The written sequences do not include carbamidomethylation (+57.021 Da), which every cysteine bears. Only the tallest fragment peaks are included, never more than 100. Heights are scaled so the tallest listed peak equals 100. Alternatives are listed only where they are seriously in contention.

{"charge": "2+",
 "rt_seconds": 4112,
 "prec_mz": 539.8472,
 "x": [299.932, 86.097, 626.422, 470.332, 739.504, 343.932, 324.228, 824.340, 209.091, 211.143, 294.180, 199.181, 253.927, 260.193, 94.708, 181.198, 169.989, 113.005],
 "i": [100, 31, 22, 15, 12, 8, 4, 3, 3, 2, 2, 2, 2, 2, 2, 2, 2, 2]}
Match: EPILGVPLIK
Est. probability: 0.90
Modifications: none
Chemical formula: C52H91N11O13
Monoisotopic mass: 1077.6798 Da
Precursor error: +0.1 ppm
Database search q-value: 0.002
Organism: Paramecium tetraurelia
Observed mass: 1077.680 Da
Stretches of unproven order: E1-I3, G5-V6, P7-L8, I9-K10
Interpreted peaks: 86.097 = imm L/I | 209.091 = b2-H2O | 260.193 = y2 | 324.228 = PIL internal | 470.332 = y4 | 626.422 = y6 | 739.504 = y7

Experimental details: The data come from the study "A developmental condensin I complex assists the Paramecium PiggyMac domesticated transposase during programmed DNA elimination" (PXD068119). Source organism: Paramecium tetraurelia. Digestion was done with trypsin. The mass spectrometer used for acquisition was timsTOF Pro 2.